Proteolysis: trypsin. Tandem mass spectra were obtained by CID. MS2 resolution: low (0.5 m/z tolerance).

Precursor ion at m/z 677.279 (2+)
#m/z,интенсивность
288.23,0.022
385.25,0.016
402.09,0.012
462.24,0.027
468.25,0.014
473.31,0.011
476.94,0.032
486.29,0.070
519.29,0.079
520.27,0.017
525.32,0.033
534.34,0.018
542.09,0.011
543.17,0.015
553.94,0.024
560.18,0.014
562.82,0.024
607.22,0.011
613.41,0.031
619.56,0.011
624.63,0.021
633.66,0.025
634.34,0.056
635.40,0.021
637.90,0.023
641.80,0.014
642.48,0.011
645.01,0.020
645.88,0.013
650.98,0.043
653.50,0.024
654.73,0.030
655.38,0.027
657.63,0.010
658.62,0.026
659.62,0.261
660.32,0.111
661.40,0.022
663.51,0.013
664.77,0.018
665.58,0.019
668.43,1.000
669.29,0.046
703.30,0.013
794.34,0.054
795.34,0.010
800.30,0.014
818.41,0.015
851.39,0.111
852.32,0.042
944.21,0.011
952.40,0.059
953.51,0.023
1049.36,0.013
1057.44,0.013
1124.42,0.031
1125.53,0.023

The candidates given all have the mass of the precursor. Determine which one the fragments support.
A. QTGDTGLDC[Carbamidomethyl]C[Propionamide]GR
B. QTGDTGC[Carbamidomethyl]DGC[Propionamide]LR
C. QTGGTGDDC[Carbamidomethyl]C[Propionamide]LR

B, sequence QTGDTGC[Carbamidomethyl]DGC[Propionamide]LR. A count of matched b and y ions gives 10 for A, 14 for B and 7 for C.

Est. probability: 0.90
Assigned peaks: 668.43: parent-H2O++ | 851.39: y7 | 519.29: y4 | 486.29: b5-NH3 | 952.40: y8 | 634.34: y5 | 794.34: y6 | 852.32: y7 isotope | 476.94: y8++ | 1124.42: y10 | 613.41: y11++ | 462.24: y3 | 562.82: y10++ | 1125.53: y10 isotope | 953.51: y8 isotope | 288.23: y2 | 635.40: y5 isotope | 520.27: y4 isotope | 795.34: y6 isotope